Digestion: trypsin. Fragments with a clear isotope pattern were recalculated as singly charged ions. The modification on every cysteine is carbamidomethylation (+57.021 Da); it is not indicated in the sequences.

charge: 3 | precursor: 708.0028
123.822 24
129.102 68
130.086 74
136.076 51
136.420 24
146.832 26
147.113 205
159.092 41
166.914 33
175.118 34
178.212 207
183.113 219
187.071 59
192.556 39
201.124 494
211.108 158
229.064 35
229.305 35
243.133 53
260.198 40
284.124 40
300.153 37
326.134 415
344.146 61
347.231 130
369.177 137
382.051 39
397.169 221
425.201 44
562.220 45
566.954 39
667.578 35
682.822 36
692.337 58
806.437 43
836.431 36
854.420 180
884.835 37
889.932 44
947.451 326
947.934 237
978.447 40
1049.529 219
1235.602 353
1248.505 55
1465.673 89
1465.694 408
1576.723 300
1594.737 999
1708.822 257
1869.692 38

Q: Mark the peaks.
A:
129.102	y1-H2O
130.086	y1-NH3
147.113	y1
159.092	immonium W
187.071	int DA
201.124	a2
211.108	b2-H2O
243.133	int IE
260.198	y2
300.153	int DAI
326.134	b3-H2O
344.146	b3
347.231	y3
397.169	b4-H2O
682.822	y11²⁺
806.437	y7
854.420	y14²⁺
889.932	y15²⁺
947.451	y16²⁺
1049.529	y9
1235.602	y10
1465.694	y12
1576.723	y13-H2O
1594.737	y13

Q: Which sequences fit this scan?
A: EVDAIETEWNESRTDSIK
How sure: confident
Alternative assignments: none close

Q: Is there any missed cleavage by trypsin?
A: 1 missed, following R13.